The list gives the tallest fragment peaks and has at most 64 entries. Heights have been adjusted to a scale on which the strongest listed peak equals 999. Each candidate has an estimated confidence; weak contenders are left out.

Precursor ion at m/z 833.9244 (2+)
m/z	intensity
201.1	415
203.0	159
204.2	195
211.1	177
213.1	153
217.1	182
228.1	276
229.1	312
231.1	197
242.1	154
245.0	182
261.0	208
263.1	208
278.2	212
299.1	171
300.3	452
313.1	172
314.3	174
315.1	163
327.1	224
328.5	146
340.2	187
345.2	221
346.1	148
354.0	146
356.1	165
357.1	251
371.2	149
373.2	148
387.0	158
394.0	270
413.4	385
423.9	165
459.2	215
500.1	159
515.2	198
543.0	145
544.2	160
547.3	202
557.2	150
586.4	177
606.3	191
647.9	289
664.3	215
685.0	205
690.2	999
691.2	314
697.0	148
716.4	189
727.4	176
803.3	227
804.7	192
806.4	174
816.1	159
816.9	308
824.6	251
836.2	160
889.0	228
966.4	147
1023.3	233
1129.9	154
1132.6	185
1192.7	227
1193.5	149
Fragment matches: 201.1 b2; 261.0 y2-NH3; 278.2 y2; 300.3 b3; 373.2 a4; 690.2 y6; 691.2 y6 isotope; 803.3 y7; 966.4 y8; 1023.3 y9
First choice: SIVTDQGYIPVTDMK
Chance of being right: 0.99
Chemical formula: C73H119N17O25S
Monoisotopic mass: 1665.8284 Da
Precursor error: +3.5 ppm
Cleavages seen: 7 of 14
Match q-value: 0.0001
Source protein: Phosphate-binding protein PstS (pstS, P46338)
Taxon: Bacillus subtilis
Measured neutral mass: 1665.834 Da
Order not shown by the fragments: S1-I2, T4-Q6, P10-D13, M14-K15

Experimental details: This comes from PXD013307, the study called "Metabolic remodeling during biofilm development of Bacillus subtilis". The sample material stems from Bacillus subtilis subsp. subtilis NCIB 3610 = ATCC 6051 = DSM 10. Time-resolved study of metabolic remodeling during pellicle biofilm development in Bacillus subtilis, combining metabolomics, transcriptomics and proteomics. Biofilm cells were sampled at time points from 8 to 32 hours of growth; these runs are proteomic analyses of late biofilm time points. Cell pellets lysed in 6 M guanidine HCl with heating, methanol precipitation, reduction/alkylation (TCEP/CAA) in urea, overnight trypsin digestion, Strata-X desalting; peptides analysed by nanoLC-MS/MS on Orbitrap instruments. The sample: strain: NCIB 3610; material: pellicle biofilm cells; time: 28 h. Proteins were digested with trypsin. Fragmentation was carried out by HCD. Expect fragment mass errors of up to 0.5 m/z.